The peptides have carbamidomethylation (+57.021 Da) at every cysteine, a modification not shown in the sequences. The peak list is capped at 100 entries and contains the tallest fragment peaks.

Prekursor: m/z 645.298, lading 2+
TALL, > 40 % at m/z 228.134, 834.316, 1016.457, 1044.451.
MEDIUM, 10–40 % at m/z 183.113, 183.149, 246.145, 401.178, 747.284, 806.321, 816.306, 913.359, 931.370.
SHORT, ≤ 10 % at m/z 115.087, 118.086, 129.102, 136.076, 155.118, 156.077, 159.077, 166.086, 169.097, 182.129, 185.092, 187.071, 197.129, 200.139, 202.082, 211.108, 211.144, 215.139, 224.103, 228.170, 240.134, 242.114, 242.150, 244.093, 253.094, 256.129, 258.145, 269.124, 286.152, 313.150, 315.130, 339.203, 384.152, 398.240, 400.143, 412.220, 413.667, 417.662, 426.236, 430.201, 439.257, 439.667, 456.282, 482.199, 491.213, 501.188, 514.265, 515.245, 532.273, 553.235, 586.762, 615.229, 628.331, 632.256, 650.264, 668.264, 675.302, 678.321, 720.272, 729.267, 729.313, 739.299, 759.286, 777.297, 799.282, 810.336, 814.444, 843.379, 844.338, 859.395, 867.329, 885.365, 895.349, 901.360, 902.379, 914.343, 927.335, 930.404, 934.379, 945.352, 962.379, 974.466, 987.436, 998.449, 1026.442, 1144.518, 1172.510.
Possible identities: {"GGSNCRDSPIQV": "99%"}
Mods: only the fixed ones | Theoretical neutral mass: 1288.5830 Da | Measured neutral mass: 1288.581 Da | Peptide ends: one end was not made by the enzyme | Order taken from the database: G1-S3
Fragment annotation: 118.086 y1, 246.145 y2, 456.282 y4, 814.444 y7, 974.466 y8, 202.082 b3, 632.256 b6, 747.284 b7, 834.316 b8, 417.662 b8++, 931.370 b9, 1044.451 b10, 1172.510 b11, 586.762 b11++, 228.134 y2-H2O, 439.257 y4-NH3, 615.229 b6-NH3, 729.267 b7-H2O, 816.306 b8-H2O, 913.359 b9-H2O, 914.343 b9-NH3, 1026.442 b10-H2O, 806.321 a8, 1016.457 a10, 1144.518 a11, 339.203 int(PIQ), 426.236 int(SPIQ)

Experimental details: The analysed material came from Caenorhabditis elegans. Sample conditions: strain: syp-4::ha(ie29); gfp::cosa-1(meIs8); genotype: HA-tagged SYP-4, GFP-tagged COSA-1; material: meiotic nuclei from germline; time: young adult (48 hours after L1); medium: peptone-enriched nematode growth medium with E. coli OP50; treatment: bait: anti-HA antibody (SYP-4::HA); extract: anti-HA immunoprecipitation, in-gel digestion. Protease: chymotrypsin.